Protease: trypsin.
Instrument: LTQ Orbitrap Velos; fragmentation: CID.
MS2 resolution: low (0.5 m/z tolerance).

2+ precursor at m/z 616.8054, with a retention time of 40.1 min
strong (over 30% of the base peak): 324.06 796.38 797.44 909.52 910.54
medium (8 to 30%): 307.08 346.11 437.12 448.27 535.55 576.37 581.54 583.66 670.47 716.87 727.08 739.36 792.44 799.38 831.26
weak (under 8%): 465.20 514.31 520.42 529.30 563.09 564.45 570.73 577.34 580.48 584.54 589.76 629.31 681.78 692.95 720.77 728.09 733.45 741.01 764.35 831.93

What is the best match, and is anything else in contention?
YC[+57.0215]LGYQSTLK
Est. probability: 0.99

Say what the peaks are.
b2-NH3 at 307.08; b2 at 324.06; b3 at 437.12; y4 at 448.27; y9^2+ at 535.55; y5 at 576.37; a5 at 629.31; y6 at 739.36; y7 at 796.38; y7 isotope at 797.44; y8 at 909.52; y8 isotope at 910.54

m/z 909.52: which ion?
m/z 909.52, ion y8, the last 8 residues (LGYQSTLK), charge 1+.

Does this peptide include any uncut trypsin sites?
The peptide contains none.

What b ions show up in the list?
b2 and b3.